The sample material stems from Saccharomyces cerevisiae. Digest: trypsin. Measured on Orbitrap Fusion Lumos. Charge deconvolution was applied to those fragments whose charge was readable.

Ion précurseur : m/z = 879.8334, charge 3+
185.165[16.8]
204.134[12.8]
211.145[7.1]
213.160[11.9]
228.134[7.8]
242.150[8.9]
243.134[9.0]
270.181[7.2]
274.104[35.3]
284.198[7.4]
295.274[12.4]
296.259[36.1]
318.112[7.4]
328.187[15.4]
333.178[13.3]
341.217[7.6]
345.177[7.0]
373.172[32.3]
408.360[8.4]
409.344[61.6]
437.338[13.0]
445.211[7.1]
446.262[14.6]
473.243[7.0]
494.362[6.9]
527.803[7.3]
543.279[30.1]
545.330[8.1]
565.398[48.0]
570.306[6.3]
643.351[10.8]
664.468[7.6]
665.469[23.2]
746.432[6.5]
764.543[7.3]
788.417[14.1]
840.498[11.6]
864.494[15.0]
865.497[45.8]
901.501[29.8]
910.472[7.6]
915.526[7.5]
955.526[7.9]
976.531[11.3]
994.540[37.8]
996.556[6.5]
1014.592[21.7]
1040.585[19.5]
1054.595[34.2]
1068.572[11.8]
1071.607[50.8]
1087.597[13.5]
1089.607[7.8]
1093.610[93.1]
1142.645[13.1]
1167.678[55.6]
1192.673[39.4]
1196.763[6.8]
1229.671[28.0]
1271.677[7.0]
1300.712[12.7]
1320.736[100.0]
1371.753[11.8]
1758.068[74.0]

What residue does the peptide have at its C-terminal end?
Lysine, K.

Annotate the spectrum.
- 185.17: a2
- 204.13: y2
- 213.16: b2
- 242.15: VAA internal
- 270.18: GLV internal
- 284.20: LGL internal
- 328.19: b3
- 333.18: y3
- 341.22: GLVA internal
- 446.26: y4
- 527.80: b10^2+
- 545.33: y5
- 788.42: y7
- 901.50: y8
- 1014.59: y9
- 1054.60: b10
- 1071.61: y10
- 1142.65: y11
- 1167.68: b11
- 1229.67: y12
- 1300.71: y13
- 1371.75: y14

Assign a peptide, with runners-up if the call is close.
VLDPSKPFLGLVAASAGILQDVIEGK
Confidence in the match: 99%

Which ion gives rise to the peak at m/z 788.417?
At m/z 788.417 the ion is y7, which denotes the last 7 residues (QDVIEGK), charge 1+.

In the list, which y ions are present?
y2, y3, y4, y5, y7, y8, y9, y10, y11, y12, y13 and y14.

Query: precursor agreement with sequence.
The calculated m/z is 879.8336, so the error is -0.2 ppm.

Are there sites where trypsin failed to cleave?
Missed cleavages: none.